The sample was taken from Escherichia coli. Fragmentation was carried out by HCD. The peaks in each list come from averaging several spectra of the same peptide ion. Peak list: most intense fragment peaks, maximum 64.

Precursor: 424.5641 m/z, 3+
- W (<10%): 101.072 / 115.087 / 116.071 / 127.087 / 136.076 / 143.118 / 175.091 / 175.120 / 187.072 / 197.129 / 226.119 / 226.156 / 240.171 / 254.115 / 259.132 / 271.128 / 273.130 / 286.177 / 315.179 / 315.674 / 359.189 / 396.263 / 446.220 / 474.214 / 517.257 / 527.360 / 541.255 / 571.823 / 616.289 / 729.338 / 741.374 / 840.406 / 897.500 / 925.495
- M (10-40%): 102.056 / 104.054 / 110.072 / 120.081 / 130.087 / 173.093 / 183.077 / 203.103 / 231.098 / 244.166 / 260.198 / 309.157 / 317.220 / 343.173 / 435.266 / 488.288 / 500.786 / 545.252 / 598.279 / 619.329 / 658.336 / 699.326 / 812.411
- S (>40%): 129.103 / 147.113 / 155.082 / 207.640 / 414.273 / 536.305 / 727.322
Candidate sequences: {"EAAMRGEIPGLK": "99%"}
Modified residues: none; Formula: C54H94N16O17S; Source protein: Small ribosomal subunit protein uS14 (rpsN, P0AG59); Taxon: Escherichia coli
Fragment matches:
mz,ion
414.273,y4
727.322,b7-H2O
155.082,int PG
147.113,y1
536.305,y10^2
207.640,y4^2
129.103,y1-H2O
500.786,y9^2
130.087,y1-NH3
317.220,y3
102.056,a1
435.266,y8^2
183.077,b2-H2O
260.198,y2
173.093,a2
104.054,immonium M
598.279,b6-H2O
343.173,int RGE
474.214,int MRGE
541.255,b5-H2O
571.823,y11^2
127.087,int PG-CO
840.406,b8-H2O
527.360,y5
396.263,y4-H2O
254.115,b3-H2O
187.072,int GE
616.289,b6
359.189,int AMR